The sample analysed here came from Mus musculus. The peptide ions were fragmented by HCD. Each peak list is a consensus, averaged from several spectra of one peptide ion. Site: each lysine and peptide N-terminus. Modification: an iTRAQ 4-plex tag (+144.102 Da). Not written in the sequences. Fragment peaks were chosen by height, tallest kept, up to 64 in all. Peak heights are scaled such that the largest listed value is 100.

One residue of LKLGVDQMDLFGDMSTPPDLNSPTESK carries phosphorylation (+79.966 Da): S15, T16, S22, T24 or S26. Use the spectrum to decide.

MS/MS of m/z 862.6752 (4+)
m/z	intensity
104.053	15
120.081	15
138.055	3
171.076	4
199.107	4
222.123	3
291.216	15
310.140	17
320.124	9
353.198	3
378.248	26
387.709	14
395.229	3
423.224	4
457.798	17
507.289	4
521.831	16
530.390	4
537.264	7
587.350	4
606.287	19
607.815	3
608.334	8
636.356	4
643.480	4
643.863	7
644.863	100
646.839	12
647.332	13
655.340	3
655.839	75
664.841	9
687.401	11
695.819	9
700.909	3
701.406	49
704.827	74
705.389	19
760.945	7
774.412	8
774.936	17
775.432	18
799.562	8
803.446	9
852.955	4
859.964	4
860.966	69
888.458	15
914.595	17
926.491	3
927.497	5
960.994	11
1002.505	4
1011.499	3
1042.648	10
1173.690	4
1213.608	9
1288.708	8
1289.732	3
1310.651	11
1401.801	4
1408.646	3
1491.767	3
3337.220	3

Judged by y5^2 at 353.198, y4 at 608.334 and y5 at 705.389, the fit is to S22 and not to T24. Putting the modification on S22 matches y2 at 378.248, y4 at 608.334 and y5 at 705.389; putting it on S26 does not. Modification at S22 explains y11^2 at 704.827 and y11 at 1408.646; modification at T16 does not. S22 carries the modification: LKLGVDQMDLFGDMSTPPDLNS(ph)PTESK.

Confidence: very high
Interpreted peaks: {"imm. M": 104.05, "imm. F": 120.08, "int TP": 199.11, "y1": 291.22, "int PPD": 310.14, "int FGD": 320.12, "y5^2": 353.20, "y2": 378.25, "y6-98^2": 387.71, "int PPDL": 423.22, "b6^2": 457.80, "y3": 507.29, "b7^2": 521.83, "b2": 530.39, "int PPDLN": 537.26, "b8^2": 587.35, "y4": 608.33, "b9-17^2": 636.36, "b3": 643.48, "b9^2": 644.86, "y11-98^2": 655.84, "y11-18^2": 695.82, "b10^2": 701.41, "y11^2": 704.83, "y5": 705.39, "y6-98": 774.41, "b11^2": 774.94, "b11^2 M+1": 775.43, "b5": 799.56, "b12^2": 803.45, "b13^2": 860.97, "y7-98": 888.46, "b6": 914.60, "b14^2": 926.49, "b15-18^2": 960.99, "b7": 1042.65, "b8": 1173.69, "y10-98": 1213.61, "b9": 1288.71, "b9 M+1": 1289.73, "y11-98": 1310.65, "b10": 1401.80, "y11": 1408.65}